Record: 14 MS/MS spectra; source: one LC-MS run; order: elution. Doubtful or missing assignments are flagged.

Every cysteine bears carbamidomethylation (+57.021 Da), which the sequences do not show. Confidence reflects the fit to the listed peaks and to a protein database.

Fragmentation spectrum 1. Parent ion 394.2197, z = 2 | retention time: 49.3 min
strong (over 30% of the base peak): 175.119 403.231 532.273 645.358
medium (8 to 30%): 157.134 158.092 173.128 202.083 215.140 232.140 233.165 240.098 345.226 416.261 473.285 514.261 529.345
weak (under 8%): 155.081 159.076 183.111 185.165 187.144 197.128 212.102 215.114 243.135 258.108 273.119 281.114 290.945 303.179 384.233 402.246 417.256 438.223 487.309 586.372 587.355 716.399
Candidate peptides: {"AAIEIDR": "90%"}
Identified fragments: {"175.119": "y1", "403.231": "y3", "532.273": "y4", "645.358": "y5", "716.399": "y6", "158.092": "y1-NH3", "273.119": "y2-NH3", "514.261": "y4-H2O", "215.140": "int IE-CO", "243.135": "int IE"}

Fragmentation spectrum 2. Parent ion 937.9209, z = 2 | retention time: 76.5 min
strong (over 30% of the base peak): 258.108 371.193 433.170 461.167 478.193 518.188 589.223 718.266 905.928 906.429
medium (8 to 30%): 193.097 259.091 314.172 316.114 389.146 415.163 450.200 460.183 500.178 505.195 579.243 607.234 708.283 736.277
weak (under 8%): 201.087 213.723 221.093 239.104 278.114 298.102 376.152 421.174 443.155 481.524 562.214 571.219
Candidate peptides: unassigned

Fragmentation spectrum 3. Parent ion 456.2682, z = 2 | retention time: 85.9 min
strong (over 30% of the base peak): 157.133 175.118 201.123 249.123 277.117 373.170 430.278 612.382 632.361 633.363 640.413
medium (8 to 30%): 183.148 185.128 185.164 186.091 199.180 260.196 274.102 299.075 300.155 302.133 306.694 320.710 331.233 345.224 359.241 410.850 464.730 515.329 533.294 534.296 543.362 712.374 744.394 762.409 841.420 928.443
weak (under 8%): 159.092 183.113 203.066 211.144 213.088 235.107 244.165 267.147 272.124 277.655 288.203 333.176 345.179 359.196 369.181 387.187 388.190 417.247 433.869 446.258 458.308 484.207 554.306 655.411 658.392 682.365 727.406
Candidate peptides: {"LADPGLGLR": "98%"}
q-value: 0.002
Identified fragments: {"175.118": "y1", "288.203": "y2", "345.224": "y3", "458.308": "y4", "515.329": "y5", "612.382": "y6", "306.694": "y6²⁺", "727.406": "y7", "185.128": "b2", "300.155": "b3", "157.133": "a2"}
Looks chimeric with: FEVSDAIK, charge 2, m/z 454.74; its peaks: y2 260.196, b2 277.117, y3 331.233, y4 446.258, y5 533.294, y6 632.361

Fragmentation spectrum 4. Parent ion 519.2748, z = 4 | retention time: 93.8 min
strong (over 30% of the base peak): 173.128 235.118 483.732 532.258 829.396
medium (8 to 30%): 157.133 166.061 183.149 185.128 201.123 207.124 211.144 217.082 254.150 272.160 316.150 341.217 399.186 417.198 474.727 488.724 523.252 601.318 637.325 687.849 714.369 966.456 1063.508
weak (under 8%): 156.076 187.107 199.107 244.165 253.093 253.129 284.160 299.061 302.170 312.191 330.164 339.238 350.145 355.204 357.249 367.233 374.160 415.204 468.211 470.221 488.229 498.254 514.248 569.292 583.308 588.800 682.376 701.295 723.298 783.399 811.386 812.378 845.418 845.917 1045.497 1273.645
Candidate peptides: {"IASITDVTPIPHNGCRPPK picked at isotope +1": "85%"}
Identified fragments: {"244.165": "y2", "341.217": "y3", "714.369": "y6", "185.128": "b2", "272.160": "b3", "601.318": "b6", "811.386": "y7-NH3", "474.727": "y8-NH3²⁺", "1045.497": "y9-NH3", "523.252": "y9-NH3²⁺", "254.150": "b3-H2O", "367.233": "b4-H2O", "583.308": "b6-H2O", "682.376": "b7-H2O", "157.133": "a2", "284.160": "int SIT-H2O", "302.170": "int SIT", "312.191": "int TPI", "316.150": "int TDV", "330.164": "int ITD", "374.160": "int GCR", "417.198": "int SITD"}

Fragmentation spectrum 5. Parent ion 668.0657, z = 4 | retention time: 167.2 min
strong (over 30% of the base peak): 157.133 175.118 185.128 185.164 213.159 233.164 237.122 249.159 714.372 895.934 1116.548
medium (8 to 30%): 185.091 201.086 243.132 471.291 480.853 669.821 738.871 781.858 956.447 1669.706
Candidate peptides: {"ALDSMPRQGPREPWVMSMDYFR": "60%"}
Identified fragments: {"175.118": "y1", "243.132": "y3²⁺", "185.128": "b2", "956.447": "b9", "669.821": "b12²⁺", "157.133": "a2"}

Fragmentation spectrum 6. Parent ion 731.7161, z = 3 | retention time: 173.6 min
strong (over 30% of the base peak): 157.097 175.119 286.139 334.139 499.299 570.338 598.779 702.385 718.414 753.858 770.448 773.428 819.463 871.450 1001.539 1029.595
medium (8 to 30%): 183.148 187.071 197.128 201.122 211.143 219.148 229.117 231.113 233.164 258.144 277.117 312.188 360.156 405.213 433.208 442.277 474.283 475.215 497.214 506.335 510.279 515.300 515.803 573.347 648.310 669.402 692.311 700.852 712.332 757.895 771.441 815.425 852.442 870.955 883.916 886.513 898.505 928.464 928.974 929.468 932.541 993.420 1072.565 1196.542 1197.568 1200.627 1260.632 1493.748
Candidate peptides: unassigned
Seems to contain ions of: VGEFPITPDFVLK, charge 2, m/z 731.40; its peaks: b2 157.097, b3 286.139, b4 433.208, y4 506.335, y6 718.414, y7 819.463, y8 932.541, y9 1029.595

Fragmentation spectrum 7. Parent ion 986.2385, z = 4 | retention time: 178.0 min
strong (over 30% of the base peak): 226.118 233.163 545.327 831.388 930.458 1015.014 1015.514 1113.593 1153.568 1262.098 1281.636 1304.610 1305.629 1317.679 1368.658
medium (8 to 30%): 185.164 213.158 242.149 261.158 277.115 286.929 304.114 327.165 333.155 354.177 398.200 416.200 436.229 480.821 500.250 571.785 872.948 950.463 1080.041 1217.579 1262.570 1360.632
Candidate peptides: unassigned

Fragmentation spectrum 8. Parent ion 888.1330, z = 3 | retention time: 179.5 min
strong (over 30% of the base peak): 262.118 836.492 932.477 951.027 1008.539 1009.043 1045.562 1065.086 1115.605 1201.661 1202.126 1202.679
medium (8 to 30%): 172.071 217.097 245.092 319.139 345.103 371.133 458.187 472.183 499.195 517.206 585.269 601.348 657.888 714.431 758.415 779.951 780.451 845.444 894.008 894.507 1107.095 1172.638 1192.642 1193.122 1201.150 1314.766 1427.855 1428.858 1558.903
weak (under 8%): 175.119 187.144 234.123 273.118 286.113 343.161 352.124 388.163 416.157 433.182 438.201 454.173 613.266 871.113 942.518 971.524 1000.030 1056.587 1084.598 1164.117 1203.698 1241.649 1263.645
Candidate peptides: not identified

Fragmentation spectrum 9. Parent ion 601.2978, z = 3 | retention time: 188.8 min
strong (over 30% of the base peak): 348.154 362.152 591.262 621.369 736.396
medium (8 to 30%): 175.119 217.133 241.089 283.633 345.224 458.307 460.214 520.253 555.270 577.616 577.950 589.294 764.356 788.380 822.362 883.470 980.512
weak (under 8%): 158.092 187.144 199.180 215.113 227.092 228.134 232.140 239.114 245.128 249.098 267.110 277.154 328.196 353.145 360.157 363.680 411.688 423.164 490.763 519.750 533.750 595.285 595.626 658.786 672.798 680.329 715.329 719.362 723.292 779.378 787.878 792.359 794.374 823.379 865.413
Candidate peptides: unidentified

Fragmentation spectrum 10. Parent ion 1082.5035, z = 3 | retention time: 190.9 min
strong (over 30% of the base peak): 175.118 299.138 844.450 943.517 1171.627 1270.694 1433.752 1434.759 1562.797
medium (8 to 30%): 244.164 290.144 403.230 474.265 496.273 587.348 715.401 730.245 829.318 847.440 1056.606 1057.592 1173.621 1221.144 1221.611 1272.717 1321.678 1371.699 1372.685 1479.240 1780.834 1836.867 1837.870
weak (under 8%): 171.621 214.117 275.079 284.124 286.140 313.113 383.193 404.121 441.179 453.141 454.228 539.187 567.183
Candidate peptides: not identified

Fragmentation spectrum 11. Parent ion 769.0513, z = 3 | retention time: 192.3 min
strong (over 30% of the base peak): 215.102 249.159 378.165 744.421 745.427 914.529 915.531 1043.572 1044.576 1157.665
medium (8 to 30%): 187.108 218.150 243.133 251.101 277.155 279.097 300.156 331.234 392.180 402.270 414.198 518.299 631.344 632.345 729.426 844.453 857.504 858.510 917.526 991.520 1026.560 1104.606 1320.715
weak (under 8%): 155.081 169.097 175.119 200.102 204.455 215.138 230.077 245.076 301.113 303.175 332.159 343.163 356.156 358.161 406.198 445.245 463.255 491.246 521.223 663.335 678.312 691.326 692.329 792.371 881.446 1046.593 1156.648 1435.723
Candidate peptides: {"SGTQDEIVYAHIFDAILEQR": "75%"}
Identified fragments: {"175.119": "y1", "303.175": "y2", "729.426": "y6", "844.453": "y7", "991.520": "y8", "1104.606": "y9", "356.156": "b4-H2O"}

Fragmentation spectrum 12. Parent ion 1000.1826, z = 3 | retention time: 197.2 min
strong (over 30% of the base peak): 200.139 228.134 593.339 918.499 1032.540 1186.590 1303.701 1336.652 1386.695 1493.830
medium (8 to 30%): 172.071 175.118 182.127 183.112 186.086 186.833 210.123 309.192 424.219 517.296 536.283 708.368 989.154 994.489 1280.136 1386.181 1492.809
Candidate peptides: unknown

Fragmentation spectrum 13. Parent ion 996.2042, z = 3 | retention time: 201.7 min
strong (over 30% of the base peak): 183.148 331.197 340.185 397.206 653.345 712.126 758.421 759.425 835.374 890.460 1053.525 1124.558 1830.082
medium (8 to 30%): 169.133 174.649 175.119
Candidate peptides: {"FGLQAIQPVIDLDPLEIAYPVEAYPSK": "60%"}
Identified fragments: {"331.197": "y3", "397.206": "y7²⁺", "890.460": "y8", "1053.525": "y9", "1124.558": "y10", "758.421": "b7", "340.185": "int PLE", "653.345": "int PVIDLD"}

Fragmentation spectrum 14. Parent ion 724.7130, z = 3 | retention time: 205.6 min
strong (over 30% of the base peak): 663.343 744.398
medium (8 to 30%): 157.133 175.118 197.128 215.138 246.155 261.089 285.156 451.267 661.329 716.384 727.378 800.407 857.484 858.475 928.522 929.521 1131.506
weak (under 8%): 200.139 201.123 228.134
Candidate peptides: unidentified

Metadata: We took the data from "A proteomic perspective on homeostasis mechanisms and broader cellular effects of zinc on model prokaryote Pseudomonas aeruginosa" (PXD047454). The sample was prepared from Pseudomonas aeruginosa PAO1. Experimental condition: material: cells; medium: M9 minimal medium; time: 16 h (mid-log phase). enzyme=trypsin. Instrument for these spectra: Q Exactive.